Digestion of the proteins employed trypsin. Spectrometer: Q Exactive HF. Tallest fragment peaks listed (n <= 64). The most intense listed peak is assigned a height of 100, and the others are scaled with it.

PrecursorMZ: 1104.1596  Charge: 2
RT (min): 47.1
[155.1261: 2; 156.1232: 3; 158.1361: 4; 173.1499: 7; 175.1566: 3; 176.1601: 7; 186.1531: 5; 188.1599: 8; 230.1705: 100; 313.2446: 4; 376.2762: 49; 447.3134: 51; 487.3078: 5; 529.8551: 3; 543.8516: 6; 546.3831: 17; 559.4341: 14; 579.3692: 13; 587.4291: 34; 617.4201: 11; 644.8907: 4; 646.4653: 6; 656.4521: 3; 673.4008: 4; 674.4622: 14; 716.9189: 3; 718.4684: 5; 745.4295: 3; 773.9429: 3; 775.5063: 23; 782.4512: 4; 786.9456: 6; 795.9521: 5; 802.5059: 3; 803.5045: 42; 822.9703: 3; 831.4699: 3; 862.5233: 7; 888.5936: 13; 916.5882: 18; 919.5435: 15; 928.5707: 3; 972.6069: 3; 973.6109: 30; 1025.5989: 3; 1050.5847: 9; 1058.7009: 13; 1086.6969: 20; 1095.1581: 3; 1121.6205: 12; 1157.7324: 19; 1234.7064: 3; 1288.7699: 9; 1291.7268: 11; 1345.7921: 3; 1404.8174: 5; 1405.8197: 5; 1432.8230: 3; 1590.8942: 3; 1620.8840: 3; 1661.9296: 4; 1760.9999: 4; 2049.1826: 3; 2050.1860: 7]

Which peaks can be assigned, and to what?
230.1705: tag ion | 376.2762: y1 | 447.3134: y2 | 546.3831: y3 | 559.4341: a1 | 587.4291: b1 | 617.4201: y4 | 644.8907: b8++ | 646.4653: a2 | 656.4521: b2-H2O | 673.4008: b9++ | 674.4622: b2 | 716.9189: b10++ | 718.4684: y5 | 745.4295: b11++ | 775.5063: a3 | 786.9456: b12-H2O++ | 795.9521: b12++ | 803.5045: b3 | 831.4699: b13++ | 862.5233: y7 | 888.5936: a4 | 916.5882: b4 | 919.5435: y8 | 973.6109: b5 | 1050.5847: y9 | 1058.7009: a6 | 1086.6969: b6 | 1095.1581: precursor-H2O++ | 1121.6205: y10 | 1157.7324: b7 | 1234.7064: y11 | 1288.7699: b8 | 1291.7268: y12 | 1345.7921: b9 | 1404.8174: y13 | 1405.8197: y13 13C | 1432.8230: b10 | 1590.8942: b12 | 1620.8840: y15 | 1661.9296: b13 | 1760.9999: b14

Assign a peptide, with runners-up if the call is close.
[TMT6plex]-K[TMT6plex]SEIGIAMGSGTAVAK[TMT6plex]
Reliability: 99%

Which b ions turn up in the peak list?
b1, b2, b3, b4, b5, b6, b7, b8, b9, b10, b11, b12, b13 and b14.

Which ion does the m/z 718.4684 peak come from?
Identity of m/z 718.4684: y5 - the last 5 residues (TAVAK), charge 1+.

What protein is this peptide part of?
Sarcoplasmic/endoplasmic reticulum calcium ATPase 2 (Atp2a2, O55143), residues 712 to 727.